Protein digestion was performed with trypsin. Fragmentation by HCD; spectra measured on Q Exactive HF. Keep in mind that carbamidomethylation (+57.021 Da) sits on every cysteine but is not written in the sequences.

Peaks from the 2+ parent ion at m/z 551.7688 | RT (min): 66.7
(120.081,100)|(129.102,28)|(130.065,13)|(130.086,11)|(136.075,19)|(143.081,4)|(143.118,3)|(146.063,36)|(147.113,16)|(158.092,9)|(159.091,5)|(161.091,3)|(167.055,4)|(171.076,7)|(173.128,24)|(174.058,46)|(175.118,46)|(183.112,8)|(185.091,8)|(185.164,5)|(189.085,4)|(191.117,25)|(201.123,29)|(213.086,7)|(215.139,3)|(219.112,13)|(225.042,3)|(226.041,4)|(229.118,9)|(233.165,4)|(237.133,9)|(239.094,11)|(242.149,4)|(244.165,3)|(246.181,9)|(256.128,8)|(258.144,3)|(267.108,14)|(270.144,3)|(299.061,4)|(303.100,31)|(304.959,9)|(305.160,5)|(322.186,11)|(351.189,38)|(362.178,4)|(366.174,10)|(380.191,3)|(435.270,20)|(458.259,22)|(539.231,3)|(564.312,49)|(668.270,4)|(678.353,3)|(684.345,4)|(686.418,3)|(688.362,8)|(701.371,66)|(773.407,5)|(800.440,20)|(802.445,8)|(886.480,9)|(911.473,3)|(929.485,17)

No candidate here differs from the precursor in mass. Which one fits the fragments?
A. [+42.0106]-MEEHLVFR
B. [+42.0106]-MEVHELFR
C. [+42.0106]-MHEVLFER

Candidate B. Matched b and y ions by option: 6 for A, 12 for B and 5 for C.

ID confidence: confident, 99%
Interpreted peaks: 120.08 (immonium F); 701.37 (y5); 564.31 (y4); 174.06 (b1); 175.12 (y1); 351.19 (y5++); 146.06 (a1); 303.10 (b2); 201.12 (EV-CO internal); 435.27 (y3); 800.44 (y6); 929.49 (y7); 267.11 (HE internal); 322.19 (y2); 366.17 (EVH internal); 229.12 (EV internal); 158.09 (y1-NH3); 237.13 (VH internal); 305.16 (y2-NH3); 668.27 (b5); 684.35 (y5-NH3); 539.23 (b4); 380.19 (HEL internal); 911.47 (y7-H2O)